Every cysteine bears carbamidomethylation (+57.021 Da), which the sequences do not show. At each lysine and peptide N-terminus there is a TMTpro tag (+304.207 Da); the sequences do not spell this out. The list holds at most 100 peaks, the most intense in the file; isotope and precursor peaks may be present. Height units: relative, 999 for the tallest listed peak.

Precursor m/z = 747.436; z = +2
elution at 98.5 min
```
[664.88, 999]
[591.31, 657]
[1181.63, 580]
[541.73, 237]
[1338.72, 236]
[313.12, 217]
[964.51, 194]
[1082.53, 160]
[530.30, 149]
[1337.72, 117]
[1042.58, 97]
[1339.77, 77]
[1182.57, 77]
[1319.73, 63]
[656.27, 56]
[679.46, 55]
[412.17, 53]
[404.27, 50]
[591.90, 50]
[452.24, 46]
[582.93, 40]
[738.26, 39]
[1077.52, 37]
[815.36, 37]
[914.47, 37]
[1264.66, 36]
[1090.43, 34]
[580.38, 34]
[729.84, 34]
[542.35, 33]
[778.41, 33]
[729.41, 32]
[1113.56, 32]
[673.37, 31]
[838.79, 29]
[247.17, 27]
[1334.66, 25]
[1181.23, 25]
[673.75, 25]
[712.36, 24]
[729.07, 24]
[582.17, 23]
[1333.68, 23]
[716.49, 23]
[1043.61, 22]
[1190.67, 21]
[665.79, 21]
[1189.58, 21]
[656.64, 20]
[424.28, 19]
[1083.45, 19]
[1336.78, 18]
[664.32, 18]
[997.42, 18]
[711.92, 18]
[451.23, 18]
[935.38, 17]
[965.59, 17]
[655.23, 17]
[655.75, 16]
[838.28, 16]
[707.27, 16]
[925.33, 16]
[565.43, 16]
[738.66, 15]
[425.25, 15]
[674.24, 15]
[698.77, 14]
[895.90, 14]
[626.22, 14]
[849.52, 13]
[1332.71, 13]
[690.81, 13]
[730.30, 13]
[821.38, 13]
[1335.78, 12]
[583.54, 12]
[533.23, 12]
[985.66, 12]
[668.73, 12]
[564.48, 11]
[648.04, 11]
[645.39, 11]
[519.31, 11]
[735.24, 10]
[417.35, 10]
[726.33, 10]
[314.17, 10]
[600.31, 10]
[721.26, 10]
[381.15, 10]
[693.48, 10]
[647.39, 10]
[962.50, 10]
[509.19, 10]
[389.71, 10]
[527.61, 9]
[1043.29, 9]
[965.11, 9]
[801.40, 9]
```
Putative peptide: FGAVVADIIER
Reliability: probable
Modifications: only the fixed ones
Theoretical neutral mass: 1492.8574 Da
Bonds covered: 8 of 10
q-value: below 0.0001
Protein match: Protein translocase subunit SecA (secA, A0A291QH65)
Taxon: Streptomyces formicae
Measured neutral mass: 1492.857 Da
Stretches of unproven order: G2-A3, A6-D7
Matched peaks:
b(1)	452.24
y(4)	530.30
b(3)	580.38
b(4)	679.46
y(6)	716.49
b(5)	778.41
y(7)	815.36
y(8)	914.47
b(7)	964.51
y(10)	1042.58
b(8)	1077.52
b(9)	1190.67
b(10)	1319.73

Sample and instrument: Organism of origin: Streptomyces formicae. Recorded for this sample: material: whole-cell biomass; medium: SFM agar; time: 5 days growth. Digest: trypsin. Mass spectrometer Orbitrap Eclipse, fragmentation CID. Expect fragment mass errors of up to 0.5 m/z.